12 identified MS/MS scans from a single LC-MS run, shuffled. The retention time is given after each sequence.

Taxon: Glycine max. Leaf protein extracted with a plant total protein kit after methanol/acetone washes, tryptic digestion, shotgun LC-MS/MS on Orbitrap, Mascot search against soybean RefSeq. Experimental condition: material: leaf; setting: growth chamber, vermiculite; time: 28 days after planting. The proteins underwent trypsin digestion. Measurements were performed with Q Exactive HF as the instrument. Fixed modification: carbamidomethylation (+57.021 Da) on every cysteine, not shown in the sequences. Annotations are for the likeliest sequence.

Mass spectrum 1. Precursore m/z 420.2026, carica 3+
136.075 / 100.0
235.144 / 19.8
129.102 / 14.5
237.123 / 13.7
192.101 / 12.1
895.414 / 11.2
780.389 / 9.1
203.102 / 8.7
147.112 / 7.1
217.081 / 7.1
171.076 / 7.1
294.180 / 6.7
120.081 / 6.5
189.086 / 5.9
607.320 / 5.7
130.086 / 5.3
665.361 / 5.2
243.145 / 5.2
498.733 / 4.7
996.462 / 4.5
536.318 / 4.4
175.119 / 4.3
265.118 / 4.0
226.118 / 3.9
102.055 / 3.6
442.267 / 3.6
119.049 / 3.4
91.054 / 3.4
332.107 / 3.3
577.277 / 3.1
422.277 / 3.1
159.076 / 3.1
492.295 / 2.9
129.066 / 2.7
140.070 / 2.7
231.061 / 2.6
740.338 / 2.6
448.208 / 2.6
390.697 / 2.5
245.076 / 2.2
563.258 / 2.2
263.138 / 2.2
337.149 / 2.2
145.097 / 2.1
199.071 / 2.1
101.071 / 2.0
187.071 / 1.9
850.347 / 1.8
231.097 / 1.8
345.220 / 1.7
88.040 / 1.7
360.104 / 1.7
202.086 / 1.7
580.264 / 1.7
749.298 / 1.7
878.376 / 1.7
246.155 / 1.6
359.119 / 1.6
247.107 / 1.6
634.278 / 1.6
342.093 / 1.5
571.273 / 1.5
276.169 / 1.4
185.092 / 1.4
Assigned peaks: 147.112 = y1 +K, 294.180 = y2 +F, 422.277 = y3 +K, 536.318 = y4 +N, 665.361 = y5 +E, 780.389 = y6 +D, 390.697 = y6^2, 895.414 = y7 +D, 448.208 = y7^2, 996.462 = y8 +T, 498.733 = y8^2, 580.264 = y9^2 +Y, 263.138 = b2 +VY, 129.102 = y1-H2O, 130.086 = y1-NH3, 276.169 = y2-H2O, 235.144 = a2, 189.086 = int(TD-CO), 199.071 = int(TD-H2O), 217.081 = int(TD), 231.061 = int(DD), 237.123 = int(YT-CO), 243.145 = int(NK), 245.076 = int(DE), 247.107 = int(YT-H2O), 265.118 = int(YT), 332.107 = int(TDD), 342.093 = int(DDE-H2O), 359.119 = int(DEN), 360.104 = int(DDE), 88.040 = D immonium, 102.055 = E immonium, 120.081 = F immonium, 136.075 = Y immonium
Call: VYTDDENKFK (prob. 0.99)
RT: 47.3 min

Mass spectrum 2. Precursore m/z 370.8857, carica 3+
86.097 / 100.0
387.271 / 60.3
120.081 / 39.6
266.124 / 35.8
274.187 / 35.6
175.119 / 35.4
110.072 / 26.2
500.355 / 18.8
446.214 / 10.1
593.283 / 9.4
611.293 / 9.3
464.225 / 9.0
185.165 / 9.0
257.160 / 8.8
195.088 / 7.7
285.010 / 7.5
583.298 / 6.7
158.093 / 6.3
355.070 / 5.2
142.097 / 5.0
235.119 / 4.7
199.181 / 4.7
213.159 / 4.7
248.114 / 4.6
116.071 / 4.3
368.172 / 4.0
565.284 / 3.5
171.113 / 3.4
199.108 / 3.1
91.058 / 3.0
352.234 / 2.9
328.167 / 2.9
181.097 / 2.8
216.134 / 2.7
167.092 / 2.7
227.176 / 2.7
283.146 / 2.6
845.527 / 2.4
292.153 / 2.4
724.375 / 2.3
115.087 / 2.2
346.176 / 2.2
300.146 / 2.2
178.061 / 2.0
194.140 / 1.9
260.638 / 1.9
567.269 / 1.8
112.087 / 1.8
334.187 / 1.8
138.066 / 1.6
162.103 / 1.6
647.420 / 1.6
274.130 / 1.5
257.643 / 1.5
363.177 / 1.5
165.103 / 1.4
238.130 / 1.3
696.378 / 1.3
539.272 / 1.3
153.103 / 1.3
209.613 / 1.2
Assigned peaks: 175.119 = y1 +R, 274.187 = y2 +V, 387.271 = y3 +L, 194.140 = y3^2, 500.355 = y4 +L, 647.420 = y5 +F, 845.527 = y7 +PT, 266.124 = b3 +AGH, 363.177 = b4 +P, 464.225 = b5 +T, 611.293 = b6 +F, 724.375 = b7 +L, 158.093 = y1-NH3, 257.160 = y2-NH3, 248.114 = b3-H2O, 446.214 = b5-H2O, 593.283 = b6-H2O, 238.130 = a3, 583.298 = a6, 696.378 = a7, 167.092 = int(GH-CO), 171.113 = int(PT-CO), 181.097 = int(PT-H2O), 185.165 = int(LV-CO), 195.088 = int(GH), 199.108 = int(PT), 199.181 = int(LL-CO), 213.159 = int(LV), 227.176 = int(LL), 235.119 = int(HP), 328.167 = int(PTF-H2O), 346.176 = int(PTF), 86.097 = L/I immonium, 110.072 = H immonium, 112.087 = R-NH3 immonium, 120.081 = F immonium
Call: AGHPTFLLVR (prob. 0.99)
RT: 82.9 min

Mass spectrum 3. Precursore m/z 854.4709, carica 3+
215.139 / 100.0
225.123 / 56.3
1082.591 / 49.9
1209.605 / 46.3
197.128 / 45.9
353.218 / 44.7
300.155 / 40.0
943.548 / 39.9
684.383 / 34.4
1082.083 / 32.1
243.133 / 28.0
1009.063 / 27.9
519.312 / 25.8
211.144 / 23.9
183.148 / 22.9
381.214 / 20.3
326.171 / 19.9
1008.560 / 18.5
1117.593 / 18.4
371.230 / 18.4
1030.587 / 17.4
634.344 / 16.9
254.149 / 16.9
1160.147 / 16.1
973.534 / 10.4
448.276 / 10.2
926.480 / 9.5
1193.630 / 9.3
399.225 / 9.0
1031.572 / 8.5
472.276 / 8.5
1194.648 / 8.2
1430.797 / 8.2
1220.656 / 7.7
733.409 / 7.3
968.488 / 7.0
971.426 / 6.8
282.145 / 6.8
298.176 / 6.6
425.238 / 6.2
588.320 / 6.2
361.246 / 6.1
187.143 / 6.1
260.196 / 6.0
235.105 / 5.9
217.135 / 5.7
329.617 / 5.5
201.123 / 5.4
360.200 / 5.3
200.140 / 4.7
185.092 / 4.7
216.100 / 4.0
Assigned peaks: 260.196 = y2 +LK, 361.246 = y3 +T, 448.276 = y4 +S, 519.312 = y5 +A, 634.344 = y6 +D, 733.409 = y7 +V, 943.548 = y9 +PL, 472.276 = y9^2, 1030.587 = y10 +S, 1193.630 = y11 +Y, 1008.560 = y19^2, 1082.083 = y20^2 +F, 1160.147 = y22^2 +GV, 243.133 = b2 +EL, 300.155 = b3 +G, 399.225 = b4 +V, 588.320 = y11-H2O^2, 225.123 = b2-H2O, 282.145 = b3-H2O, 381.214 = b4-H2O, 215.139 = a2, 371.230 = a4, 183.148 = int(PL-CO), 185.092 = int(SP), 201.123 = int(TV), 211.144 = int(PL), 298.176 = int(SPL), 425.238 = int(PLVD), 1009.063 = y19^2 M+1, 1082.591 = y20^2 M+1
Call: ELGVFANLRPATVYSPLVDASTLK (prob. 0.99)
RT: 119.7 min

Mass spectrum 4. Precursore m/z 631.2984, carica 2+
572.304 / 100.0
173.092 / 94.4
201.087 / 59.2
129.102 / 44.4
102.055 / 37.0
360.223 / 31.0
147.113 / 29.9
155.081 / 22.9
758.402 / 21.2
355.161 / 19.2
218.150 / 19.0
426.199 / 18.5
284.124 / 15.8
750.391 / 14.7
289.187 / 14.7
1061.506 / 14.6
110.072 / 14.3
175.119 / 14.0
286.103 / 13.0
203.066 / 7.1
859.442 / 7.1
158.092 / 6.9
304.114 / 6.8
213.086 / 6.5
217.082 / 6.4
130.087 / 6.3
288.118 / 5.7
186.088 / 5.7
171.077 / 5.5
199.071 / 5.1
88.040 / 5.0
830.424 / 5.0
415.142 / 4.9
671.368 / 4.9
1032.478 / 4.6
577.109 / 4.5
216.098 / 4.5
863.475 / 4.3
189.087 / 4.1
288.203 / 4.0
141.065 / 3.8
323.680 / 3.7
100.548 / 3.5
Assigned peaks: 147.113 = y1 +K, 218.150 = y2 +A, 289.187 = y3 +A, 360.223 = y4 +A, 572.304 = y6 +PD, 671.368 = y7 +V, 758.402 = y8 +S, 859.442 = y9 +T, 1061.506 = y11 +SD, 201.087 = b2 +AE, 288.118 = b3 +S, 129.102 = y1-H2O, 130.087 = y1-NH3, 173.092 = a2, 171.077 = int(TS-H2O), 189.087 = int(TS), 199.071 = int(ES-H2O), 203.066 = int(SD), 213.086 = int(PD), 217.082 = int(ES), 284.124 = int(PDA), 286.103 = int(SDT-H2O), 304.114 = int(SDT), 355.161 = int(PDAA), 426.199 = int(PDAAA), 88.040 = D immonium, 102.055 = E immonium
Call: AESDTSVPDAAAK (prob. 0.99)
RT: 43.0 min

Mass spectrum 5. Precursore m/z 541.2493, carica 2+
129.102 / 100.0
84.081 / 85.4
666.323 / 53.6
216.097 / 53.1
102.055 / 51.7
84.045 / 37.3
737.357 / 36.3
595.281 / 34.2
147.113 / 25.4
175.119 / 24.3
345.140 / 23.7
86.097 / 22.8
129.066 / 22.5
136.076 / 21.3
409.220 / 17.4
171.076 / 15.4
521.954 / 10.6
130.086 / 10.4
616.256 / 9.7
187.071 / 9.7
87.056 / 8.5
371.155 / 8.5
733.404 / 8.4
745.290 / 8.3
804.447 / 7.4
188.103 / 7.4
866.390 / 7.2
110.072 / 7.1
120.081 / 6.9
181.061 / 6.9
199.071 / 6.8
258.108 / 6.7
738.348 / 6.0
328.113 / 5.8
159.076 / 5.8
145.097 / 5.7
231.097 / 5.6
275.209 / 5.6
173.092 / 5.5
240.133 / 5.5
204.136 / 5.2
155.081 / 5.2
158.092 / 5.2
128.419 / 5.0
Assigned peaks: 175.119 = y1 +R, 409.220 = y3 +YA, 595.281 = y5 +GE, 666.323 = y6 +A, 737.357 = y7 +A, 866.390 = y8 +E, 216.097 = b2 +TN, 345.140 = b3 +E, 158.092 = y1-NH3, 199.071 = b2-NH3, 328.113 = b3-NH3, 188.103 = a2, 258.108 = int(AGE), 84.045 = E-H2O immonium, 87.056 = N immonium, 102.055 = E immonium, 136.076 = Y immonium
Call: TNEAAGEYAR (prob. 0.99)
RT: 36.5 min

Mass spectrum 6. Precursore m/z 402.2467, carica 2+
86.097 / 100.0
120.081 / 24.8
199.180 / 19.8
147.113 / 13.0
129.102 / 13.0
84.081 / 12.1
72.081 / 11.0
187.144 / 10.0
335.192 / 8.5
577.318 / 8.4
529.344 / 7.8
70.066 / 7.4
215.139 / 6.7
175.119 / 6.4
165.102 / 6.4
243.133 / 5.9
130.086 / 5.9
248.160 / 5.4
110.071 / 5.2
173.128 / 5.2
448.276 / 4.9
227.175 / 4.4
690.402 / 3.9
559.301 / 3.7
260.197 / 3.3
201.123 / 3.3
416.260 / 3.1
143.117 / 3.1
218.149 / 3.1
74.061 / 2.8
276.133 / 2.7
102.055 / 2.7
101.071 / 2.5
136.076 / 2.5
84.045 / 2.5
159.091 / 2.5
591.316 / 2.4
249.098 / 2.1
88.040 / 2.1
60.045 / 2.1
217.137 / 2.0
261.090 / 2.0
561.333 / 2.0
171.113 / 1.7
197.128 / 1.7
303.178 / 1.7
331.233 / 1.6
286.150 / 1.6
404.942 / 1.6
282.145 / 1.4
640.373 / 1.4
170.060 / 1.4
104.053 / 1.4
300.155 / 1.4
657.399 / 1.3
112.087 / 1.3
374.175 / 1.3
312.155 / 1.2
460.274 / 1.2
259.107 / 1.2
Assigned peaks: 147.113 = y1 +K, 248.160 = y2 +T, 335.192 = y3 +S, 448.276 = y4 +L, 577.318 = y5 +E, 690.402 = y6 +L, 227.175 = b2 +LL, 129.102 = y1-H2O, 130.086 = y1-NH3, 199.180 = a2, 173.128 = int(LS-CO), 201.123 = int(LS), 215.139 = int(LE-CO), 243.133 = int(LE), 60.045 = S immonium, 74.061 = T immonium, 84.045 = E-H2O immonium, 84.081 = K-NH3 immonium, 86.097 = L/I immonium, 102.055 = E immonium
Call: LLELSTK (prob. 0.90) or LIEISTK (prob. 0.05)
RT: 64.7 min

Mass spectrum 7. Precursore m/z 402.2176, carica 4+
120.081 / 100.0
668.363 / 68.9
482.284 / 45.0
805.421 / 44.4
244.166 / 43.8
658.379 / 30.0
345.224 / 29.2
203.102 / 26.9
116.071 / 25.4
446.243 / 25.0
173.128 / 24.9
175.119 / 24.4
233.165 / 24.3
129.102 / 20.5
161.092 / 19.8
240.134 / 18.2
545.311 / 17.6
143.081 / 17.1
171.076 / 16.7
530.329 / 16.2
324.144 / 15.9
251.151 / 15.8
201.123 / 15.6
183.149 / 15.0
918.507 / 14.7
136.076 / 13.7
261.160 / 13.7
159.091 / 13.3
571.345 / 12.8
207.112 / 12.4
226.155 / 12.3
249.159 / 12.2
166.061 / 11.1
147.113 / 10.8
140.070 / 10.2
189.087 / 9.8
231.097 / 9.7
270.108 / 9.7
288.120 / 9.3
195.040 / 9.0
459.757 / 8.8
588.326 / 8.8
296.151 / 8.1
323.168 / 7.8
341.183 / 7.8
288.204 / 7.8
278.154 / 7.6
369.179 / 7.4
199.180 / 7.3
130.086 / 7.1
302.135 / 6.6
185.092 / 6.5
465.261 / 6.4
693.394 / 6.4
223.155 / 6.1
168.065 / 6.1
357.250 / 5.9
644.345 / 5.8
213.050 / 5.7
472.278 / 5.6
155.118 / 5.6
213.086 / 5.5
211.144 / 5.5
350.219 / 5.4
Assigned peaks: 175.119 = y1 +R, 288.204 = y2 +I, 345.224 = y3 +G, 482.284 = y4 +H, 668.363 = y5 +W, 805.421 = y6 +H, 918.507 = y7 +I, 459.757 = y7^2, 588.326 = y10^2 +GTV, 201.123 = b2 +LS, 465.261 = y4-NH3, 173.128 = a2, 270.108 = int(TEG-H2O), 288.120 = int(TEG), 350.219 = int(VIH), 159.091 = W immonium
Call: LSTEGTVIHWHGIR (prob. 0.99)
RT: 82.7 min

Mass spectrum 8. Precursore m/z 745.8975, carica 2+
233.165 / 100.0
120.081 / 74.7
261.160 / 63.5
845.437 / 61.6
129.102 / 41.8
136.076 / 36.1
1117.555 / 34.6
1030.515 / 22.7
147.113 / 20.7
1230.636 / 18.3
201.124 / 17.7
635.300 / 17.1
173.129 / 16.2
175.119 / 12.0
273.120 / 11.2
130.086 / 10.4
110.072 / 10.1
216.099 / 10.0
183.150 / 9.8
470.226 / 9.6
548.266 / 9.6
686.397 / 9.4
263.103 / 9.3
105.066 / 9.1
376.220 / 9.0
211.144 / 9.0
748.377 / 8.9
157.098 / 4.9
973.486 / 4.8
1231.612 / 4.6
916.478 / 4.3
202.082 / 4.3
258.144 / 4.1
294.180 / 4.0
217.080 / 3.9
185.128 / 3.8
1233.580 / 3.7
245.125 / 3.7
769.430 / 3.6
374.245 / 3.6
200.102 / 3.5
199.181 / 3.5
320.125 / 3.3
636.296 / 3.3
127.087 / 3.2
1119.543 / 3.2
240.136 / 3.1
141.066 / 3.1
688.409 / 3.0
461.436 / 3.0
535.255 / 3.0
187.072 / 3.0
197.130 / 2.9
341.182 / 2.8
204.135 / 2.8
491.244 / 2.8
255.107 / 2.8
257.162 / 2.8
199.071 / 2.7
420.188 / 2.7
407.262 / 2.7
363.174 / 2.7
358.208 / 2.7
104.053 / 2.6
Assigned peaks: 147.113 = y1 +K, 376.220 = y3 +TQ, 491.244 = y4 +D, 548.266 = y5 +G, 635.300 = y6 +S, 748.377 = y7 +L, 845.437 = y8 +P, 916.478 = y9 +A, 973.486 = y10 +G, 1030.515 = y11 +G, 1117.555 = y12 +S, 1230.636 = y13 +L, 261.160 = b2 +FI, 374.245 = b3 +L, 129.102 = y1-H2O, 130.086 = y1-NH3, 257.162 = y2-H2O, 258.144 = y2-NH3, 358.208 = y3-H2O, 233.165 = a2, 173.129 = int(LS-CO), 183.150 = int(PL-CO), 199.071 = int(DT-H2O), 201.124 = int(LS), 202.082 = int(SGG), 211.144 = int(PL), 217.080 = int(DT), 273.120 = int(SGGA), 470.226 = int(PLSGD), 120.081 = F immonium
Call: FILSGGAPLSGDTQK (prob. 0.99)
RT: 88.8 min

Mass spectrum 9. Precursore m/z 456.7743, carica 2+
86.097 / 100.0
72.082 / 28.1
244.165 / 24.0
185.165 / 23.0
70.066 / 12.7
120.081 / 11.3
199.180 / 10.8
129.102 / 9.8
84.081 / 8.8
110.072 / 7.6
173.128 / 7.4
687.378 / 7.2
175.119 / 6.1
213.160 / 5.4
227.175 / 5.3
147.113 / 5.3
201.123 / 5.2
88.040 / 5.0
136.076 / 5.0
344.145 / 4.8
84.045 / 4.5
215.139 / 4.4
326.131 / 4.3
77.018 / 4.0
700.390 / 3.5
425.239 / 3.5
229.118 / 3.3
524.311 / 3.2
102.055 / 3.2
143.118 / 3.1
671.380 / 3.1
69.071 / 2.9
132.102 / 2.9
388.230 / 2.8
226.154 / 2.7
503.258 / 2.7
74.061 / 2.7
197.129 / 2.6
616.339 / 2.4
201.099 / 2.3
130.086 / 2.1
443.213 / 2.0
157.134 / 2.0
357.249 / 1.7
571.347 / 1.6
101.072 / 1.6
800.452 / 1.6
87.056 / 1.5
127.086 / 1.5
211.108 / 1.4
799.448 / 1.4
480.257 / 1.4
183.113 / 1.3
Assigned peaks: 147.113 = y1 +K, 244.165 = y2 +P, 357.249 = y3 +I, 571.347 = y5 +VD, 700.390 = y6 +E, 213.160 = b2 +IV, 129.102 = y1-H2O, 130.086 = y1-NH3, 226.154 = y2-H2O, 185.165 = a2, 201.123 = int(VE-CO), 211.108 = int(VE-H2O), 229.118 = int(VE), 344.145 = int(EVD), 425.239 = int(VDIP), 443.213 = int(VEVD), 70.066 = P immonium, 72.082 = V immonium, 84.045 = E-H2O immonium, 84.081 = K-NH3 immonium, 86.097 = L/I immonium, 88.040 = D immonium, 102.055 = E immonium
Call: IVEVDIPK (prob. 0.99)
Likely co-fragmented peptide: ILALDVNR/2 at m/z 457.28, with 175.119 = y1, 227.175 = b2, 388.230 = y3, 503.258 = y4, 616.339 = y5, 687.378 = y6
RT: 74.2 min

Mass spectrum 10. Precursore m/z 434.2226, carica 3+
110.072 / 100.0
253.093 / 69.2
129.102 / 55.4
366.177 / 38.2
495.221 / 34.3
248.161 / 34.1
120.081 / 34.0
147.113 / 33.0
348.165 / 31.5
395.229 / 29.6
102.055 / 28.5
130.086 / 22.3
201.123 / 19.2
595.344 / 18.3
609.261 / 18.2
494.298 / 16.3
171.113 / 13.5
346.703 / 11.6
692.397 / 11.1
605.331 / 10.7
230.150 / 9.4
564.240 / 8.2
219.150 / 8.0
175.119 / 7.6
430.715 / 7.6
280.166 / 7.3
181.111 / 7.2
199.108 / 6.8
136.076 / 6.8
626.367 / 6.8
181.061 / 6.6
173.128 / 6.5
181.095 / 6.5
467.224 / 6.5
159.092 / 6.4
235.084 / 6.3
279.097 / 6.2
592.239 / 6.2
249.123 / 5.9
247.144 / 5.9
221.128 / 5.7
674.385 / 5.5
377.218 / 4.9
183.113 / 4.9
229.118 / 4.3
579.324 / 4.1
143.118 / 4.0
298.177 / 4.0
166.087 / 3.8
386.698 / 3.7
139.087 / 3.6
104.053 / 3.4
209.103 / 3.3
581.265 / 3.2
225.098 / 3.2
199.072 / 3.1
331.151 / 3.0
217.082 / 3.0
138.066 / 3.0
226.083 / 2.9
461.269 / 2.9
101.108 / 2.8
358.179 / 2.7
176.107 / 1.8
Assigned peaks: 147.113 = y1 +K, 248.161 = y2 +T, 395.229 = y3 +F, 494.298 = y4 +V, 595.344 = y5 +T, 298.177 = y5^2, 692.397 = y6 +P, 346.703 = y6^2, 253.093 = b2 +HD, 366.177 = b3 +L, 495.221 = b4 +E, 609.261 = b5 +N, 129.102 = y1-H2O, 130.086 = y1-NH3, 230.150 = y2-H2O, 377.218 = y3-H2O, 674.385 = y6-H2O, 235.084 = b2-H2O, 348.165 = b3-H2O, 592.239 = b5-NH3, 225.098 = a2, 467.224 = a4, 581.265 = a5, 171.113 = int(PT-CO), 173.128 = int(TV-CO), 183.113 = int(TV-H2O), 199.108 = int(PT), 201.123 = int(TV), 219.150 = int(VF-CO), 221.128 = int(FT-CO), 229.118 = int(DL), 247.144 = int(VF), 249.123 = int(FT), 101.108 = K immonium, 102.055 = E immonium, 110.072 = H immonium, 120.081 = F immonium
Call: HDLENPTVFTK (prob. 0.99)
RT: 65.4 min

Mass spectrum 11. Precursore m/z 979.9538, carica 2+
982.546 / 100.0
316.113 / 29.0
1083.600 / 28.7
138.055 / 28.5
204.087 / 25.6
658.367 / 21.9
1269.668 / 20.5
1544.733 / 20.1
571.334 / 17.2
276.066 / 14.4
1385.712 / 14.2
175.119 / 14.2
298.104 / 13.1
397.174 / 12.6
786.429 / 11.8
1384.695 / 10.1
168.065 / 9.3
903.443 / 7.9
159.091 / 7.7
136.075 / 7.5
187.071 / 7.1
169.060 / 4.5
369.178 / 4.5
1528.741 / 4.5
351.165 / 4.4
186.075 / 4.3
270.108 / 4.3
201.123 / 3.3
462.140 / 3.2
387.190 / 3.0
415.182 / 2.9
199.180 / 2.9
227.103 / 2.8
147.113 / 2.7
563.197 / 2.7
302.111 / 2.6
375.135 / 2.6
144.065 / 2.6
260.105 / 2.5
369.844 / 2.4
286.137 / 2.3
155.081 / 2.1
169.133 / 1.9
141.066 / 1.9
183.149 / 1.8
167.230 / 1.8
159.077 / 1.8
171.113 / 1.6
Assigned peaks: 175.119 = y1 +R, 571.334 = y4 +PWL, 658.367 = y5 +S, 786.429 = y6 +Q, 982.546 = y8 +PV, 1083.600 = y9 +T, 1269.668 = y10 +W, 1384.695 = y11 +D, 1544.733 = y12 +C, 187.071 = b2 +EG, 316.113 = b3 +E, 415.182 = b4 +V, 169.060 = b2-H2O, 298.104 = b3-H2O, 397.174 = b4-H2O, 159.077 = a2, 387.190 = a4, 260.105 = int(VC), 276.066 = int(CD), 286.137 = int(GEV), 302.111 = int(DW), 375.135 = int(VCD), 159.091 = W immonium
Call: EGEVCDWTPVQSPWLR (prob. 0.99)
RT: 109.2 min

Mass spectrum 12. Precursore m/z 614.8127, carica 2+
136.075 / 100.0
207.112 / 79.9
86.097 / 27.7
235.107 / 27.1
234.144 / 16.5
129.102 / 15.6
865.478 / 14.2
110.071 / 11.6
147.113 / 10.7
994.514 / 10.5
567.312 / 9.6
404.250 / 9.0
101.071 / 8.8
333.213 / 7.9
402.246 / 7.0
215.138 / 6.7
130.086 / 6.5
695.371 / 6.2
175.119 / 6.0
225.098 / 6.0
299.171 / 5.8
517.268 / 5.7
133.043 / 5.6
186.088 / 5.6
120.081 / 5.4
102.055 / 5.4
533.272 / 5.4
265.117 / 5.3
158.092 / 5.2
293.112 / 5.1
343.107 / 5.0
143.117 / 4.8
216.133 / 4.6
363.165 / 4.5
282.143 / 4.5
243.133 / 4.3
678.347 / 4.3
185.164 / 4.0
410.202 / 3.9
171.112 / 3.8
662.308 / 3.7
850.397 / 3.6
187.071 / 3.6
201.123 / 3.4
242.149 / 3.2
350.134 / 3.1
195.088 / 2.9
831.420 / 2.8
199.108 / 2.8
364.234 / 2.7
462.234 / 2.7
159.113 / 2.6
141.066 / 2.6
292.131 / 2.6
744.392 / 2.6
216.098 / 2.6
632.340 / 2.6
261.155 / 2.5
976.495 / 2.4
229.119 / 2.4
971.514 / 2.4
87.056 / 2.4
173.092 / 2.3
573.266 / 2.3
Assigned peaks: 147.113 = y1 +K, 234.144 = y2 +S, 333.213 = y3 +V, 404.250 = y4 +A, 567.312 = y5 +Y, 695.371 = y6 +Q, 865.478 = y8 +GL, 994.514 = y9 +E, 235.107 = b2 +AY, 662.308 = b6, 129.102 = y1-H2O, 130.086 = y1-NH3, 216.133 = y2-H2O, 678.347 = y6-NH3, 207.112 = a2, 143.117 = int(GL-CO), 171.112 = int(GL), 187.071 = int(EG), 242.149 = int(LQ), 265.117 = int(YE-CO), 292.131 = int(QY), 293.112 = int(YE), 299.171 = int(GLQ), 350.134 = int(YEG), 363.165 = int(QYA), 462.234 = int(GLQY), 86.097 = L/I immonium, 101.071 = Q immonium, 102.055 = E immonium, 136.075 = Y immonium
Call: AYEGLQYAVSK (prob. 0.99)
RT: 70.3 min